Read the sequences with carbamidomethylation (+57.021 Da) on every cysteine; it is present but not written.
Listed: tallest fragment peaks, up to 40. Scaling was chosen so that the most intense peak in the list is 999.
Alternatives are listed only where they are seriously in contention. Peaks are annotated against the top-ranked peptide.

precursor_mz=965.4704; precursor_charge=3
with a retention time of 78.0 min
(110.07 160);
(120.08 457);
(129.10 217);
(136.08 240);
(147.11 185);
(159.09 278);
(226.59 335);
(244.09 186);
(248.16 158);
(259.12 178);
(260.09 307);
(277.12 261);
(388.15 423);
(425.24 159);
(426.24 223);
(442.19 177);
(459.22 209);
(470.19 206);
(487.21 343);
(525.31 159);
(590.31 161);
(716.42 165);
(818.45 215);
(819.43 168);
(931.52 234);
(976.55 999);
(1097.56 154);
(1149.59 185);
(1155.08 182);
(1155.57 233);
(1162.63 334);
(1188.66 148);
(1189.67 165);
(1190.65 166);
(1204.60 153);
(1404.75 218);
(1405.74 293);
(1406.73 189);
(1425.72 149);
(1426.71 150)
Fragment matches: 120.08 (imm. F), 129.10 (y1-H2O), 136.08 (imm. Y), 147.11 (y1), 159.09 (imm. W), 244.09 (int. DQ), 248.16 (y2), 260.09 (b3), 388.15 (b4), 459.22 (a5), 470.19 (b5-NH3), 487.21 (b5), 976.55 (y9), 1162.63 (y10), 1204.60 (y21 2+), 1404.75 (y12)
Putative peptide: SGDQVVYTSSFFGDELWPADKLGFTK 90%
Mods: none; Share of listed intensity explained: 52%; Cleavages seen: 8 of 25; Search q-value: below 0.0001; Measured neutral mass: 2893.389 Da; Order taken from the database: S1-D3, V6-D14, E15-L16, P18-F24

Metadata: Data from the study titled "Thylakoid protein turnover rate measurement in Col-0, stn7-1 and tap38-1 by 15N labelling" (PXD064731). The sample was prepared from Arabidopsis thaliana. Recorded for this sample: strain: Col-0; genotype: wild type; treatment: 15N metabolic labelling. Digestion: trypsin. These are HCD spectra acquired on Orbitrap Exploris 240.